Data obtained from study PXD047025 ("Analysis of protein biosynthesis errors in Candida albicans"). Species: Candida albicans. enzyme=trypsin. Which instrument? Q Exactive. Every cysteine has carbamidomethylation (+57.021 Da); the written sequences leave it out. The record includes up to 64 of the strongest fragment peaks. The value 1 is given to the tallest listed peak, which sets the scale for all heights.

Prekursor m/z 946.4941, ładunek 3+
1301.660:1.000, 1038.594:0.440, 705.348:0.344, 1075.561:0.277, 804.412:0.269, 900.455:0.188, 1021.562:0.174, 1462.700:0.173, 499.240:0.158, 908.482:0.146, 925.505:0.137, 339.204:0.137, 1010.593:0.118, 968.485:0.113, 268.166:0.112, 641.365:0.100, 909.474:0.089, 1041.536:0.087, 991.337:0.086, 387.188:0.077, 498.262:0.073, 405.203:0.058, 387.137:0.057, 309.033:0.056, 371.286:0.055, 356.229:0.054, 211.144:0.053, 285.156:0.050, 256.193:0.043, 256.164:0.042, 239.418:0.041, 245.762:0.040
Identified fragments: {"y12": 1301.660, "b10": 1038.594, "y6": 705.348, "y10": 1075.561, "y7": 804.412, "y17²⁺": 900.455, "b10-NH3": 1021.562, "b9-NH3": 908.482, "b9": 925.505, "internal-PLGA": 339.204, "internal-PLG": 268.166, "b6": 641.365, "y3-H2O": 387.188, "y3": 405.203, "internal-CPE": 387.137, "internal-LP": 211.144, "internal-GNI": 285.156}
Rank 1: KAS[+27.9949]LNVGNILPLGACPEGTIVSNVEEK
Confidence: 20%
Lower-ranked matches: [+27.9949]-KASLNVGNILPLGACPEGTIVSNVEEK, 15%
The site of the modification is ambiguous.
Observed mass: 2836.460 Da